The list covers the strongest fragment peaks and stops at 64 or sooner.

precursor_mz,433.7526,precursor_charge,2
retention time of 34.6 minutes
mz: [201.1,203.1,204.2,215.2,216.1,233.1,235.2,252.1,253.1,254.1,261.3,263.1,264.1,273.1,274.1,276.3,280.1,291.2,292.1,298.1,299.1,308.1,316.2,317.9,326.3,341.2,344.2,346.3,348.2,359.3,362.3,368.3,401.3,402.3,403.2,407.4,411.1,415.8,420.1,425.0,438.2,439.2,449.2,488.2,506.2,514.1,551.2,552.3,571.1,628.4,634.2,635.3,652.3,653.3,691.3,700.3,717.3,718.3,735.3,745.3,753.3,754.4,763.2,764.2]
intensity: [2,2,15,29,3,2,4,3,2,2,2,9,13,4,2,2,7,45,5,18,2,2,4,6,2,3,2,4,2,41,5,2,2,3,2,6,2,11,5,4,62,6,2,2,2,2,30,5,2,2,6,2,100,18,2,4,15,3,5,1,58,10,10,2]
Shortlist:
#1 LTTLFSGK (0.99)
Mods: none
Theoretical neutral mass: 865.4909 Da
Bond coverage: 6 of 7
Fragment assignments: 204.2 is y_2; 291.2 is y_3; 438.2 is y_4; 551.2 is y_5; 652.3 is y_6; 753.3 is y_7; 215.2 is b_2; 316.2 is b_3; 273.1 is y_3-H2O; 420.1 is y_4-H2O; 634.2 is y_6-H2O; 735.3 is y_7-H2O; 298.1 is b_3-H2O; 439.2 is y_4 M+1; 552.3 is y_5 M+1; 653.3 is y_6 M+1; 754.4 is y_7 M+1

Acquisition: The biological source of the sample is Bacillus subtilis subsp. subtilis NCIB 3610 = ATCC 6051 = DSM 10. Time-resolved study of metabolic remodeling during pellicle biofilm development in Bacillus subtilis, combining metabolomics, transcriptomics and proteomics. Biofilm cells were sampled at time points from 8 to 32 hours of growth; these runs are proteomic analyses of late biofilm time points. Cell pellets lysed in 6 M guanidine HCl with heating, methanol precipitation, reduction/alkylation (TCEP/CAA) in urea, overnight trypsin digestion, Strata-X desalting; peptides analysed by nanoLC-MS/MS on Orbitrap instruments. The sample: strain: NCIB 3610; material: pellicle biofilm cells; time: 28 h. Protein digestion was performed with trypsin. Frag. method: HCD. Fragment tolerance: 0.5 m/z.